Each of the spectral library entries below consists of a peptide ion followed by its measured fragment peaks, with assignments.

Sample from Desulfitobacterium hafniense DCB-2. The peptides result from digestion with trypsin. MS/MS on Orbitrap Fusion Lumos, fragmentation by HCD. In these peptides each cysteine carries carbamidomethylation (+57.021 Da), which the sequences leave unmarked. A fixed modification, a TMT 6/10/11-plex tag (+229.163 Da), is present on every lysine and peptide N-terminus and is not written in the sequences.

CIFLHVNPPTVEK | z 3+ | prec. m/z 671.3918
[110.072,82] <imm(H)>
[110.075,3]
[110.076,3]
[120.082,7] <imm(F)>
[171.114,4] <PT-CO internal>
[173.130,2]
[178.253,10]
[184.109,3]
[199.109,5] <PT internal>
[209.141,3] <HV-CO internal>
[214.120,2] <VN internal>
[230.172,20] <tag ion>
[237.136,3] <HV internal>
[238.151,2]
[280.168,2]
[296.163,3] <PPT internal>
[325.683,4]
[333.169,3]
[348.158,2]
[351.180,3] <HVN internal>
[362.209,3] <a1>
[367.237,2]
[376.279,21] <y1>
[390.204,20] <b1>
[395.232,2] <PPTV internal>
[401.750,10] <y5++>
[422.222,3]
[428.760,3]
[436.758,11]
[450.277,21] <y6++>
[450.755,19] <b5++>
[475.294,8] <a2>
[487.313,3] <y2-H2O>
[500.290,3] <b6++>
[503.289,29] <b2>
[505.322,27] <y2>
[524.276,2] <PPTVE internal>
[534.801,3]
[542.287,2]
[557.312,5] <b7++>
[557.813,5] <b7++ 13C>
[604.392,21] <y3>
[622.363,8] <a3>
[650.359,70] <b3>
[667.385,2]
[686.870,4]
[687.431,2] <y4-H2O>
[705.440,20] <y4>
[715.424,3]
[735.449,10] <a4>
[744.426,2]
[763.443,100] <b4>
[784.482,3] <y5-H2O>
[802.493,44] <y5>
[872.508,7] <a5>
[881.537,4] <y6-H2O>
[899.547,40] <y6>
[900.501,13] <b5>
[996.563,3] <y7-NH3>
[999.573,4] <b6>
[1013.590,7] <y7>
[1024.558,4]
[1068.594,2]
[1113.616,5] <b7>
Estimated confidence: secure, 99%

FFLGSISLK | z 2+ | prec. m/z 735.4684
[120.082,3] <imm(F)>
[136.077,25]
[155.083,9]
[173.151,4]
[176.161,5]
[186.155,4]
[188.161,6]
[201.125,5] <SI internal>
[230.172,76] <tag ion>
[233.167,3]
[290.153,18]
[318.148,13]
[342.240,3]
[344.217,6]
[349.247,20] <a1>
[376.280,28] <y1>
[377.243,44] <b1>
[389.222,6]
[417.217,5]
[429.307,4]
[457.302,19]
[460.260,2]
[486.813,2]
[488.255,3]
[489.365,13] <y2>
[496.318,15] <a2>
[524.313,42] <b2>
[542.393,3]
[570.387,50]
[576.398,30] <y3>
[609.403,7] <a3>
[637.398,19] <b3>
[655.478,3]
[683.472,100]
[689.483,10] <y4>
[694.420,18] <b4>
[726.463,3] <precursor-H2O++>
[753.457,11] <a5>
[763.442,7] <b5-H2O>
[776.516,10] <y5>
[781.452,29] <b5>
[833.538,34] <y6>
[837.548,44]
[866.543,7] <a6>
[876.527,5] <b6-H2O>
[894.537,13] <b6>
[946.623,18] <y7>
[963.560,6] <b7-H2O>
[972.617,8]
[981.570,19] <b7>
[1000.613,38]
[1066.661,2] <a8>
[1076.645,5] <b8-H2O>
[1093.692,20] <y8>
[1094.662,3] <b8>
[1099.682,4]
[1112.667,3]
[1170.720,5]
[1240.761,10]
[1294.786,3]
[1311.801,19]
[1312.799,24]
[1314.808,15]
[1315.807,18]
Estimated confidence: secure, 99%

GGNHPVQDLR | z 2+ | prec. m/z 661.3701
[110.072,6] <imm(H)>
[115.088,2]
[116.072,2]
[156.115,3]
[158.094,6] <y1-NH3>
[169.135,7] <PV-CO internal>
[175.121,24] <y1>
[178.253,4]
[197.130,4] <PV internal>
[230.172,7] <tag ion>
[230.179,2]
[235.121,2] <HP internal>
[244.095,3] <QD internal>
[253.168,3]
[271.179,7] <y2-NH3>
[284.166,4]
[287.195,2] <b1>
[288.206,100] <y2>
[298.164,6]
[316.180,2]
[325.190,4] <PVQ internal>
[343.164,2] <VQD internal>
[344.217,4] <b2>
[361.244,2]
[382.229,7]
[396.226,5] <b6++>
[403.233,3] <y3>
[430.266,7] <a3>
[437.193,2]
[438.191,2]
[440.218,9] <PVQD internal>
[441.200,2]
[458.261,24] <b3>
[460.256,3] <b7++>
[517.770,11] <b8++>
[551.332,2]
[553.303,2] <PVQDL internal>
[567.326,31] <a4>
[578.294,3] <b4-NH3>
[595.321,40] <b4>
[652.364,2] <precursor-H2O++>
[652.855,6] <precursor-NH3++>
[692.375,3] <b5>
[710.389,5] <y6-NH3>
[727.415,20] <y6>
[763.448,6] <a6>
[791.444,5] <b6>
[864.475,6] <y7>
[876.402,2]
[877.400,3]
[880.409,3]
[891.508,2] <a7>
[919.503,4] <b7>
[961.492,2] <y8-NH3>
[978.517,2] <y8>
[1017.503,4] <b8-NH3>
[1034.530,36] <b8>
[1092.562,8]
[1146.575,4]
[1147.579,5]
[1149.586,2]
[1163.599,22]
[1164.599,25]
[1167.606,21]
Estimated confidence: secure, 99%

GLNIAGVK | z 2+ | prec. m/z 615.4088
[173.151,5]
[175.158,2]
[176.161,5]
[178.254,3]
[186.155,7]
[188.161,9]
[188.168,2]
[200.141,5] <LN-CO internal>
[218.152,3]
[221.162,2]
[222.159,2]
[228.136,7] <LN internal>
[230.172,91] <tag ion>
[230.179,5]
[259.199,11] <a1>
[285.158,3]
[287.194,43] <b1>
[311.174,2]
[315.263,3]
[331.221,4]
[343.258,3]
[356.197,4] <NIAG internal>
[372.285,32] <a2>
[374.244,2]
[376.280,52] <y1>
[400.280,30] <b2>
[417.307,4]
[443.323,3]
[444.307,4]
[469.303,3]
[475.349,14] <y2>
[486.329,18] <a3>
[514.324,100] <b3>
[515.307,4]
[532.371,49] <y3>
[599.414,40] <a4>
[603.409,58] <y4>
[606.405,2] <precursor-H2O++>
[606.896,11] <precursor-NH3++>
[613.393,6]
[626.424,2]
[627.410,43] <b4>
[670.452,7] <a5>
[698.447,37] <b5>
[716.494,16] <y5>
[726.479,4]
[738.442,2] <b6-NH3>
[755.469,42] <b6>
[813.511,3] <y6-NH3>
[826.543,15] <a7>
[830.538,20] <y6>
[841.507,3]
[854.538,23] <b7>
[872.550,8]
[943.623,6] <y7>
[1000.645,16]
[1042.657,2]
[1053.674,2]
[1054.662,7]
[1057.671,5]
[1071.685,42]
[1072.683,54]
[1074.692,34]
[1075.691,47]
Estimated confidence: secure, 99%

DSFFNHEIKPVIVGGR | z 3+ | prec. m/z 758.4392
[110.072,43] <imm(H)>
[120.082,12] <imm(F)>
[155.128,7]
[158.094,12] <y1-NH3>
[169.135,11] <PV-CO internal>
[175.121,28] <y1>
[188.162,7]
[197.131,20] <PV internal>
[230.173,75] <tag ion>
[267.112,7] <HE internal>
[272.138,12] <y3-NH3>
[273.216,10]
[289.165,20] <y3>
[310.216,18] <PVI internal>
[345.202,35] <b1>
[371.208,9] <y4-NH3>
[386.265,12]
[388.235,20] <y4>
[404.239,12] <a2>
[432.235,26] <b2>
[466.733,6]
[475.246,8]
[489.244,18] <b6++>
[501.320,14] <y5>
[526.296,9]
[527.857,11] <y8++>
[539.768,7]
[551.310,22] <a3>
[553.766,25] <b7++>
[554.394,6] <KPV internal>
[579.305,41] <b3>
[584.400,19] <y9++>
[600.395,11] <y6>
[648.921,11] <y10++>
[667.479,9] <IKPV internal>
[680.417,7] <y7-NH3>
[697.443,100] <y7>
[698.380,15] <a4>
[717.452,15] <y11++>
[726.375,36] <b4>
[743.402,8]
[752.769,14] <precursor-NH3+++>
[774.474,7] <y12++>
[775.443,7]
[788.940,20] <b9++>
[812.424,14] <a5>
[840.419,82] <b5>
[848.510,6]
[887.001,7] <b11++>
[949.484,11] <a6>
[965.060,7] <y15++>
[965.561,12] <y15++ 13C>
[977.480,16] <b6>
[1023.076,8]
[1049.585,7]
[1050.084,14]
[1054.706,19] <y8>
[1058.094,12]
[1058.595,33]
[1078.528,7] <a7>
[1106.523,21] <b7>
[1167.791,17] <y9>
[1219.610,10] <b8>
[1296.834,11] <y10>
Estimated confidence: secure, 99%